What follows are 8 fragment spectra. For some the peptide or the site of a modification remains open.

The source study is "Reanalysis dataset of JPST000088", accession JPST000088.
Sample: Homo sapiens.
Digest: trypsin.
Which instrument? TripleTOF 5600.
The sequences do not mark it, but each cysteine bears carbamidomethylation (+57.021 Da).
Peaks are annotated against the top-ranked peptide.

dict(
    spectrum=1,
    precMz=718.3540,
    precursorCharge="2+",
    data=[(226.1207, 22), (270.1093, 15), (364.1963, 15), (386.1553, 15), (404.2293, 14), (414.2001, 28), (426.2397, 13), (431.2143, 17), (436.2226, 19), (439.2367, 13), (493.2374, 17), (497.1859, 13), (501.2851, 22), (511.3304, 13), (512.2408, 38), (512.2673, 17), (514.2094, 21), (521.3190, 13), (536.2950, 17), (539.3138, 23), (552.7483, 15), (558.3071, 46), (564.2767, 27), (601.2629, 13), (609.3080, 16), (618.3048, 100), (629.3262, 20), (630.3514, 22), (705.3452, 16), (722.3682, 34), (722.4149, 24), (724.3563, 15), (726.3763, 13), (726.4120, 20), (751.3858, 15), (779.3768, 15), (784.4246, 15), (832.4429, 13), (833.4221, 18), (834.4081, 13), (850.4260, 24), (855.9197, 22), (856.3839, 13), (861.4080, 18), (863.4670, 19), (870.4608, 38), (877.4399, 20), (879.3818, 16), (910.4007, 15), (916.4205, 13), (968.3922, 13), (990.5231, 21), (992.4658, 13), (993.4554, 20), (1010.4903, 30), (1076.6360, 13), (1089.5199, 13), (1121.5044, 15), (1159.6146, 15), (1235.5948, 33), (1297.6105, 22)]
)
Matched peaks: y4 512.2408, y7 +QPL 850.4260, y8 +C 1010.4903, y10 +PQ 1235.5948, y10(2+) 618.3048, b4 426.2397, y6-17 705.3452, y7-18 832.4429, y7-17 833.4221, y8-18 992.4658, y8-17 993.4554, y9-17 1121.5044, y10-18(2+) 609.3080, int PQC 386.1553, int PQCQ 514.2094, int PQCQPL 724.3563
Suggested sequence: LSPQCQPLHNEL
Estimated probability: 0.55
Close rivals: nothing close

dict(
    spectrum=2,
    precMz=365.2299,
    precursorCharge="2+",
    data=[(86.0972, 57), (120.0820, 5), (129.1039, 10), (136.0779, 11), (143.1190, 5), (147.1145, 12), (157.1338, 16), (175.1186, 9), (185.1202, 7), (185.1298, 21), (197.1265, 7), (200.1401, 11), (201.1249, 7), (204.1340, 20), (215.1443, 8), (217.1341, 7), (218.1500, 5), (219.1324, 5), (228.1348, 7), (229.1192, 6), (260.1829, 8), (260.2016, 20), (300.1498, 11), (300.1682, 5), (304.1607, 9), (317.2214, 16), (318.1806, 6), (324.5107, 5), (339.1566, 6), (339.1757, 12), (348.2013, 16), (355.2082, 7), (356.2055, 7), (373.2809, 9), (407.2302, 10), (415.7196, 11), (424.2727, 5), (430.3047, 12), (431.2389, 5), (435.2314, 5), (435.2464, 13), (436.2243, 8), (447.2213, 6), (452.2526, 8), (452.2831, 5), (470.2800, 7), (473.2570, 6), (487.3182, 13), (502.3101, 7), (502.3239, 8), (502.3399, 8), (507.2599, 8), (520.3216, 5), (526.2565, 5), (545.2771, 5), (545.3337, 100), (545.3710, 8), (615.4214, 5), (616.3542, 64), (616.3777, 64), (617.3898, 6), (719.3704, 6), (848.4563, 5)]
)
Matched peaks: y1 +K 147.1145, y2 +G 204.1340, y3 +L 317.2214, y4 +L 430.3047, y5 +D 545.3337, y6 +A 616.3777, b2 +LA 185.1298, y1-18 129.1039, a2 157.1338, int DL-28 201.1249, int DL 229.1192, L/I immonium 86.0972
Suggested sequence: LADLLGK
Estimated probability: 0.95
Close rivals: nothing close
Share of listed intensity explained: 43% | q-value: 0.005 | Order taken from the database: none

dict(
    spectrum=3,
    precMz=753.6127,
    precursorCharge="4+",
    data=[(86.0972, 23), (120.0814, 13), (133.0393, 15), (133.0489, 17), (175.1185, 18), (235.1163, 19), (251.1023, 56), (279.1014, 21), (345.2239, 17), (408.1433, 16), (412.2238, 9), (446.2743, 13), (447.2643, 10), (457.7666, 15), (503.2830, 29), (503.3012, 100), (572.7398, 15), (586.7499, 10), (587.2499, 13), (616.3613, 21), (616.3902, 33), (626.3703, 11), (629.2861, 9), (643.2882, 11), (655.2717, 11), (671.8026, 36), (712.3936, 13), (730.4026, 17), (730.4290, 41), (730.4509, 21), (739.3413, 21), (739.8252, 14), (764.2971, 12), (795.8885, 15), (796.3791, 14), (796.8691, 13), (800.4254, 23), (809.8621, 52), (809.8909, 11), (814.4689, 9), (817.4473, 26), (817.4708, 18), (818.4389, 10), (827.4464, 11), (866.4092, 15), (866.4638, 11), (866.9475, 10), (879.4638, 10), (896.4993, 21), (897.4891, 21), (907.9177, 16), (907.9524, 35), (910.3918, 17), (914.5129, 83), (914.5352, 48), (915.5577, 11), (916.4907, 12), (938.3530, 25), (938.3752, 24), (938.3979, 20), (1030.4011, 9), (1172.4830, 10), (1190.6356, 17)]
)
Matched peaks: none made
Suggested sequence: not identified

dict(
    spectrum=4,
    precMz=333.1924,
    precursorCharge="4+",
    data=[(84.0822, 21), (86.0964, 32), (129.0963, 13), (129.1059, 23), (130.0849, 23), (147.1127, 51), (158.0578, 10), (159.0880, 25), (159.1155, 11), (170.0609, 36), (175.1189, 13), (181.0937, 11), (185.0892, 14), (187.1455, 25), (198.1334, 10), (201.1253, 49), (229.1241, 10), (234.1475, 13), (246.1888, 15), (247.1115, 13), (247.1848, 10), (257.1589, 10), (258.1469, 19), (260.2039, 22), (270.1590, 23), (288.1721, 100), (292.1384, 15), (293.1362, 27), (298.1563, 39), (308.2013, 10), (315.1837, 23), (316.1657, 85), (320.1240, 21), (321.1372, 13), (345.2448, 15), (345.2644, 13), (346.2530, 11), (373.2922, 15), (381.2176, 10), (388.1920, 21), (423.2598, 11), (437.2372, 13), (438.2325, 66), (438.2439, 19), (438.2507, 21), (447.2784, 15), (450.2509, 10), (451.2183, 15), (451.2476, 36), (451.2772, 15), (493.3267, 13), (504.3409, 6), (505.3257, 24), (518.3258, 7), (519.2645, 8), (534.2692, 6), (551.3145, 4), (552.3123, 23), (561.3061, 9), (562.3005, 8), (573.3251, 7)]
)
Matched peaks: none made
Suggested sequence: unidentified

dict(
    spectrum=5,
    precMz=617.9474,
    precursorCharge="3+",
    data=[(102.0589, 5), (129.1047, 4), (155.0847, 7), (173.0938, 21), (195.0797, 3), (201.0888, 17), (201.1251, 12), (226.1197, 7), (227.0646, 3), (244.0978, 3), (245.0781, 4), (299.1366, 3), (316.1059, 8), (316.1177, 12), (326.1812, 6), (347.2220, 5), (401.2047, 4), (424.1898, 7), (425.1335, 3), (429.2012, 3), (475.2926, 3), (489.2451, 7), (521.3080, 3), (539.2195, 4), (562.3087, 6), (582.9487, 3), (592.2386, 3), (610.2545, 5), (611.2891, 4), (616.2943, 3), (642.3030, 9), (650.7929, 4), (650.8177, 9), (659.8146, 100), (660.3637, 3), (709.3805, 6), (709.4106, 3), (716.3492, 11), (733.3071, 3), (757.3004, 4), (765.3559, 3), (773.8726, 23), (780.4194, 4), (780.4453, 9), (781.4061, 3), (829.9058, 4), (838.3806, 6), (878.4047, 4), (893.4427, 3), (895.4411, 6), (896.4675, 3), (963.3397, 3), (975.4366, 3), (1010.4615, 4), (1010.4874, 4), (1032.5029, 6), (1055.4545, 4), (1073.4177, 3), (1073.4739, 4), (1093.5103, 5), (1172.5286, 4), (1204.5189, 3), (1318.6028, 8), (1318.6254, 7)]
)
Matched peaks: none made
Suggested sequence: no peptide assigned

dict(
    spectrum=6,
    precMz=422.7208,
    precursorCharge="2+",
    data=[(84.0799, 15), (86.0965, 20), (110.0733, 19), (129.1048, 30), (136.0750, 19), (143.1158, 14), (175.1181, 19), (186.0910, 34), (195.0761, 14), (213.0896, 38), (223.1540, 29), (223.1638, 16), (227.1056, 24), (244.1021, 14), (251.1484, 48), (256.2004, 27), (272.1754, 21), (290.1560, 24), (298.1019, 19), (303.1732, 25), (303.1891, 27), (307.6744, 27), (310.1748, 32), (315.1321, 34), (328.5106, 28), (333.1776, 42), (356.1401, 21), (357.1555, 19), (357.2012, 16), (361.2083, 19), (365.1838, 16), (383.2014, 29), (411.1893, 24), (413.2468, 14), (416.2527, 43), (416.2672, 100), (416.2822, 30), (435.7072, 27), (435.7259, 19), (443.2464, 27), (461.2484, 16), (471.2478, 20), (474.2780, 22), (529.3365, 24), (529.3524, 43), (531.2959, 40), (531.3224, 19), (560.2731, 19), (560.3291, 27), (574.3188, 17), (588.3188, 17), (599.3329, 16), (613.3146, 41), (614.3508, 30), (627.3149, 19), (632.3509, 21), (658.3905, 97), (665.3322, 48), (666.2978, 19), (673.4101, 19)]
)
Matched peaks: y1 +R 175.1181, y3 +LQ 416.2672, y4 +D 531.2959, y5 +G 588.3188, b2 +NA 186.0910, L/I immonium 86.0965
Suggested sequence: NAAGDLQR
Estimated probability: 0.85
Close rivals: nothing close
Share of listed intensity explained: 14% | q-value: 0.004 | Order taken from the database: N1-A2, L6-Q7

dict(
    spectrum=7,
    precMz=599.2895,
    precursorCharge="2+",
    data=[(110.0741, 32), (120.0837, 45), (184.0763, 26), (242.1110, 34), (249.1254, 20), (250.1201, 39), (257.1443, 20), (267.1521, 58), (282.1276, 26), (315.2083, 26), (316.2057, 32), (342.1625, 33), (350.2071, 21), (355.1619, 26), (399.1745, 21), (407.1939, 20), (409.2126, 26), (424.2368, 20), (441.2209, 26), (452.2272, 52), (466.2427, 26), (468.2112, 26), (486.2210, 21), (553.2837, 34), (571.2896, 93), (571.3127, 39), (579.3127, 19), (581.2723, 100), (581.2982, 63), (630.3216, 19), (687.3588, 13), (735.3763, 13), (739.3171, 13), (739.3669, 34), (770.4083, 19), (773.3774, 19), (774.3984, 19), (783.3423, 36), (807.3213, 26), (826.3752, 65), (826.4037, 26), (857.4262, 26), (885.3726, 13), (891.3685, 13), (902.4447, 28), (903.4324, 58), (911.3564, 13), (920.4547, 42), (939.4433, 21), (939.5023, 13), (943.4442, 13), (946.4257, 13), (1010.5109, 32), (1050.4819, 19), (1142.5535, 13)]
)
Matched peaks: none made
Suggested sequence: no confident match

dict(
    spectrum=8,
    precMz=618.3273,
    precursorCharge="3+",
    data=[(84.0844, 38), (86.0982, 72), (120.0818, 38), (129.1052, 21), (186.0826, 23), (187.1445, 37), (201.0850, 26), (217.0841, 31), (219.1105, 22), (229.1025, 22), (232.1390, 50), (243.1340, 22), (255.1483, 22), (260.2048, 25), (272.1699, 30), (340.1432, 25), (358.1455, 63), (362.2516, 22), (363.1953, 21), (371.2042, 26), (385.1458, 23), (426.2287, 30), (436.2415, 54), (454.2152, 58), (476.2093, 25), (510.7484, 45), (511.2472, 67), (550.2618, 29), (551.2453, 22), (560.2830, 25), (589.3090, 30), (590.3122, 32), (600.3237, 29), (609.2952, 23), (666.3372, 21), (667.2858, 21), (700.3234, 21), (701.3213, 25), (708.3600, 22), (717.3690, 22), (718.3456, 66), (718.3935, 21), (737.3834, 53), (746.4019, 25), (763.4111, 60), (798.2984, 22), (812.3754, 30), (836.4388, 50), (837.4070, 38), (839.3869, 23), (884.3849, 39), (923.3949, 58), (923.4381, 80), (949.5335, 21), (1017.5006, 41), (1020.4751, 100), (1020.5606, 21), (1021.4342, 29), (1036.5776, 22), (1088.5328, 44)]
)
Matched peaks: none made
Suggested sequence: unknown